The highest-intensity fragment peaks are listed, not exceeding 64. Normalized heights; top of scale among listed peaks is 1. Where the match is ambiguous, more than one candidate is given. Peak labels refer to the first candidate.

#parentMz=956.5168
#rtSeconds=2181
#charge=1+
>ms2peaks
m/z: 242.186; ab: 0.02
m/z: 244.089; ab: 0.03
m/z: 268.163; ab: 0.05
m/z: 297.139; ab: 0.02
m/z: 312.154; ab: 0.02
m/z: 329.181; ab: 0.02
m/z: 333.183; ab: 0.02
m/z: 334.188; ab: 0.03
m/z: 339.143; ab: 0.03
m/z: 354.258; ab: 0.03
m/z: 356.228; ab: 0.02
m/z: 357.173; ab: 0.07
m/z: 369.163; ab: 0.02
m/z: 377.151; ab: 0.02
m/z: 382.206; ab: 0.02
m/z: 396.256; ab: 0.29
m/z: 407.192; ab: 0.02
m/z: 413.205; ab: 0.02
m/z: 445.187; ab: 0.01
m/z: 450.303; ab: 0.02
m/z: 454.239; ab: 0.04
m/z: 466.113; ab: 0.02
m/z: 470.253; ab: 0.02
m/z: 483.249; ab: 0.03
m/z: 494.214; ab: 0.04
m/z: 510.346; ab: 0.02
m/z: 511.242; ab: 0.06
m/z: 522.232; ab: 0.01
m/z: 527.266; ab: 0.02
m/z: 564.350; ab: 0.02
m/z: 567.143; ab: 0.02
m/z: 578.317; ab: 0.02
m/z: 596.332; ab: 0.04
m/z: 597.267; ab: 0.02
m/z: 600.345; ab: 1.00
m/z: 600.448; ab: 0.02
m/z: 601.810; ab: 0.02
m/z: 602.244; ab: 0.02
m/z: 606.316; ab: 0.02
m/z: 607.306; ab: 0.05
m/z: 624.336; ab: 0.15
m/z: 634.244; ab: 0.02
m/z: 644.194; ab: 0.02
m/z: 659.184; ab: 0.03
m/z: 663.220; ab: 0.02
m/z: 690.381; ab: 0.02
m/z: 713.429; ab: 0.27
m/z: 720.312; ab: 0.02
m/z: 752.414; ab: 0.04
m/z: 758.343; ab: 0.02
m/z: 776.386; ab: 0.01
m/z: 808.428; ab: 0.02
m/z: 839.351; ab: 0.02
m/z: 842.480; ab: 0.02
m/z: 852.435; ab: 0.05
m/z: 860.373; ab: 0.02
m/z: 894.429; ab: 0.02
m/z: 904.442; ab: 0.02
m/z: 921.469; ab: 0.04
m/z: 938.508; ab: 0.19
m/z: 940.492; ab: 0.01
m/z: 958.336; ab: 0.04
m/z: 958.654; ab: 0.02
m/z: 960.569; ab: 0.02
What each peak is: 333.183: y2 +KW, 600.345: y5 +PGL, 713.429: y6 +L, 842.480: y7 +E, 244.089: b2 +NE, 357.173: b3 +L, 454.239: b4 +P, 511.242: b5 +G, 624.336: b6 +L, 752.414: b7 +K, 494.214: b5-NH3, 606.316: b6-H2O, 607.306: b6-NH3, 329.181: a3, 483.249: a5, 596.332: a6, 938.508: parent-H2O, 242.186: int LK, 268.163: int LPG, 396.256: int PGLK
Interpretation: NELPGLKW (prob. 99%)
Bond coverage: 7 of 7 | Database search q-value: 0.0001 | From protein: RNA cytosine C(5)-methyltransferase NSUN2 (NSUN2, Q08J23) | Residues: 350-357 | Protein's organism: Homo sapiens | Observed mass: 955.510 Da | Order not shown by the fragments: none

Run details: The sample was obtained from Homo sapiens. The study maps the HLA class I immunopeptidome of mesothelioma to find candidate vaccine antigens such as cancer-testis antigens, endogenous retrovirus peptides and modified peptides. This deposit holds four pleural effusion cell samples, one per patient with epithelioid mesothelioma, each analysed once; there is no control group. Experimental condition: material: pleural effusion cells; clinical group: epithelioid malignant pleural mesothelioma; extract: HLA class I peptides (W6/32 immunoprecipitation). Enzyme field: none; sample not digested. The instrument in this experiment was Bruker Daltonics timsTOF series.